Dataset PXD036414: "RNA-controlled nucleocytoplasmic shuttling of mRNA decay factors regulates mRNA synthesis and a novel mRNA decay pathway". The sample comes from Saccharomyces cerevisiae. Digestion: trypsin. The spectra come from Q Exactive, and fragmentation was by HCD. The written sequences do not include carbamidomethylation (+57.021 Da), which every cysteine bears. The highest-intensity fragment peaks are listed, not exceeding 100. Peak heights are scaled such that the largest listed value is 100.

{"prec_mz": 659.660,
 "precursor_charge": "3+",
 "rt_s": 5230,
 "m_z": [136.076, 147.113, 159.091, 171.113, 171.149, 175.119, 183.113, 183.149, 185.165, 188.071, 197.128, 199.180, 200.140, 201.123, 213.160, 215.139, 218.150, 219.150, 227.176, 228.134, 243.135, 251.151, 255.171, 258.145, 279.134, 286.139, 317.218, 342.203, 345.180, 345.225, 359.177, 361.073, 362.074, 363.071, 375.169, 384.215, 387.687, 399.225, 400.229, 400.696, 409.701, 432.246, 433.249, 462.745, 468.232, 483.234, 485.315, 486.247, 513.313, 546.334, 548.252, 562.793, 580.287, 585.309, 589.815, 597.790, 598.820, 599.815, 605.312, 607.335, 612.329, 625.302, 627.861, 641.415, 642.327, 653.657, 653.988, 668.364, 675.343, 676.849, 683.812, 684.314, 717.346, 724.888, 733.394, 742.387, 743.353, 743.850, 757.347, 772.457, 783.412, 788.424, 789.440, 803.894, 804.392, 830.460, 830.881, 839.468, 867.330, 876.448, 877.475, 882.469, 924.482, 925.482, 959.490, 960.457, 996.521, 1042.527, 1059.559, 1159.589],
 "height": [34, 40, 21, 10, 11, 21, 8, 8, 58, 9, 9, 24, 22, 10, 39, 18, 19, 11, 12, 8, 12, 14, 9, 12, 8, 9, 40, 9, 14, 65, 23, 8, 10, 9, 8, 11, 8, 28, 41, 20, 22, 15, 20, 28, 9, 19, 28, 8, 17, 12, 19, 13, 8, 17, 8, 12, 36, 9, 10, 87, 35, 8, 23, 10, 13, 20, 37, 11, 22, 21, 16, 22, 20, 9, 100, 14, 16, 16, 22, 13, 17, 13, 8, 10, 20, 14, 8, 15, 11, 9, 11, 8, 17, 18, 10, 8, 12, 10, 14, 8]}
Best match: RYYPHTYNVDGFFVAK
Certainty: secure
Mods: none | From protein: 25S rRNA (cytosine(2870)-C(5))-methyltransferase (NOP2, P40991) | Residues: 530-545 | Taxon: Saccharomyces cerevisiae | Precursor neutral mass: 1975.958 Da
Identified fragments: 136.076: imm(Y), 147.113: y1, 200.140: y2-H2O, 201.123: y2-NH3, 218.150: y2, 317.218: y3, 359.177: b5++, 400.696: b6-H2O++, 409.701: b6++, 483.234: b3, 548.252: b8++, 580.287: b4, 597.790: b9++, 653.657: p-H2O+++, 653.988: p-NH3+++, 683.812: b11++, 684.314: b11++ isotope, 717.346: b5, 757.347: b12++, 830.881: b13++, 882.469: y8, 996.521: y9, 1159.589: y10